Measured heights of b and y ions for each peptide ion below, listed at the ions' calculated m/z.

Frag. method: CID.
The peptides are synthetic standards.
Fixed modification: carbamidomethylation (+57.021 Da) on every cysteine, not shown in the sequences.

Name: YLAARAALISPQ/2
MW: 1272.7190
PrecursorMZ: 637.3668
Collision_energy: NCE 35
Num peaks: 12
244.129 16 y2
331.161 58 y3
444.245 4 y4
515.806 1 b10++
557.329 7 y5
564.332 5 b11++
628.366 6 y6
717.404 8 b7
830.488 8 b8
943.572 100 b9
997.579 1 y10
1030.604 20 b10

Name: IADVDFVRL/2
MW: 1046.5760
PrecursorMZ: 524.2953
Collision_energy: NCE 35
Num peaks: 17
185.128 18 b2
288.203 20 y2
300.155 24 b3
387.271 14 y3
399.224 20 b4
432.235 3 y7++
458.748 50 b8++
467.753 7 y8++
514.251 18 b5
534.340 26 y4
649.367 81 y5
661.319 8 b6
748.435 23 y6
760.388 11 b7
863.462 100 y7
916.489 6 b8
934.499 18 y8

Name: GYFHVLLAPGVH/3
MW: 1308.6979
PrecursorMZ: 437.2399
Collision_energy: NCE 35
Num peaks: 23
156.077 3 y1
205.113 34 y4++
221.092 5 b2
240.632 17 y5++
253.113 1 b4++
297.174 6 y6++
302.648 3 b5++
312.167 2 y3
359.190 100 b6++
403.250 4 y8++
409.219 84 y4
415.732 45 b7++
451.250 57 b8++
471.780 2 y9++
480.257 22 y5
499.777 2 b9++
528.287 3 b10++
545.314 28 y10++
593.341 21 y6
626.846 7 y11++
717.372 7 b6
830.456 6 b7
901.493 11 b8

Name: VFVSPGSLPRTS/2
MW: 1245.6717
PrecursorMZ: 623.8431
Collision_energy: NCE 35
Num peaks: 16
247.144 27 b2
346.213 19 b3
407.725 3 y8++
433.245 4 b4
451.241 70 y9++
460.251 3 y4
500.775 33 y10++
520.798 2 b10++
571.322 10 b11++
574.309 2 y11++
587.319 2 b6
660.367 3 y6
787.435 2 b8
814.442 13 y8
901.474 100 y9
1000.542 8 y10

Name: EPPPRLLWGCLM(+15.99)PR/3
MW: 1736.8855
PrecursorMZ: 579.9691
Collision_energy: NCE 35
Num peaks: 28
175.119 2 y1
210.107 3 y3++
227.103 3 b2
266.649 3 y4++
272.172 42 y2
324.155 1 b3
346.665 14 y5++
375.175 47 y6++
402.242 1 b7++
419.207 39 y3
421.208 1 b4
468.215 100 y7++
495.282 3 b8++
523.793 15 b9++
524.757 12 y8++
532.291 43 y4
603.808 2 b10++
659.350 6 y10++
660.350 2 b11++
690.393 3 b6
692.322 33 y5
707.876 18 y11++
733.868 1 b12++
749.343 85 y6
756.402 45 y12++
803.477 4 b7
804.929 3 y13++
935.423 69 y7

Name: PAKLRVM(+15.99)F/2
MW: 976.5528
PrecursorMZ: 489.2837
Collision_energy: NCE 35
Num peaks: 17
166.086 8 y1
169.097 20 b2
297.192 17 b3
313.122 15 y2
333.227 7 b6++
405.239 100 y6++
406.744 74 b7++
410.276 20 b4
412.190 25 y3
440.757 70 y7++
566.377 10 b5
568.291 30 y4
665.446 14 b6
681.375 82 y5
809.470 61 y6
812.481 6 b7
880.507 26 y7

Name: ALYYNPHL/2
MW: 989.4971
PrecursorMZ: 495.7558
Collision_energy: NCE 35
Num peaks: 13
185.128 25 b2
269.161 5 y2
348.192 17 b3
366.214 10 y3
403.695 64 y6++
430.208 44 b7++
460.237 8 y7++
480.257 17 y4
511.255 4 b4
625.298 5 b5
643.320 43 y5
806.383 100 y6
859.410 4 b7

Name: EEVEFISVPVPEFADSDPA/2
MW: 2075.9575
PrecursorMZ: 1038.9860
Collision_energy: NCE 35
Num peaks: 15
634.272 3 b5
722.299 3 y7
747.356 12 b6
834.388 6 b7
851.342 1 y8
933.456 45 b8
948.395 38 y9
1129.578 10 b10
1144.516 100 y11
1243.584 7 y12
1330.616 18 y13
1355.673 2 b12
1443.700 3 y14
1590.769 1 y15
1890.864 3 b17

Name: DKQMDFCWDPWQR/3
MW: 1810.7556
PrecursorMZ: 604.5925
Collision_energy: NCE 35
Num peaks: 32
175.119 3 y1
244.129 6 b2
245.132 2 y3++
293.658 26 y4++
303.178 5 y2
351.172 7 y5++
372.188 4 b3
383.165 3 b6++
444.212 13 y6++
463.181 14 b7++
489.257 9 y3
503.228 16 b4
524.227 26 y7++
556.220 20 b8++
586.310 100 y4
597.761 6 y8++
613.734 2 b9++
618.255 13 b5
655.275 9 y9++
662.260 3 b10++
701.337 35 y5
720.795 5 y10++
755.300 4 b11++
765.324 16 b6
784.824 6 y11++
819.329 13 b12++
848.872 2 y12++
887.416 24 y6
925.354 18 b7
1047.447 1 y7
1111.434 5 b8
1226.460 6 b9